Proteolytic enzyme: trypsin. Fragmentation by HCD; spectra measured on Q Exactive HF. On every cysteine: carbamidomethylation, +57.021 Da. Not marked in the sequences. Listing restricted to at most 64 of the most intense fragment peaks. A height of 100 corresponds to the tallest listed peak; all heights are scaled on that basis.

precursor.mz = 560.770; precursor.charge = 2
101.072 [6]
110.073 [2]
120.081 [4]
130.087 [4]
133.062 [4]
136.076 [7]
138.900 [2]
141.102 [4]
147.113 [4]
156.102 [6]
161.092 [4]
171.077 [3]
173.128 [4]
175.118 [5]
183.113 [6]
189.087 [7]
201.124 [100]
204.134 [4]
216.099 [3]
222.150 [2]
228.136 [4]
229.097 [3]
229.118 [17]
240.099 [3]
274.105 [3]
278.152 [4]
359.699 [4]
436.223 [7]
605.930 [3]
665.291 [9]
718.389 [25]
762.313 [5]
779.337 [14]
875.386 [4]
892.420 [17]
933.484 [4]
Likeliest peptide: DILNNDGTMK
Conf.: very high
Modified residues: none; Chemical formula: C45H77N13O18S; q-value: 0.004
Assignments:
* 201.124 = a2
* 892.420 = y8
* 229.118 = b2
* 779.337 = y7
* 665.291 = y6
* 436.223 = y4
* 762.313 = y7-NH3
* 278.152 = y2
* 130.087 = y1-NH3
* 147.113 = y1
* 875.386 = y8-NH3
* 228.136 = int LN
* 274.105 = int DGT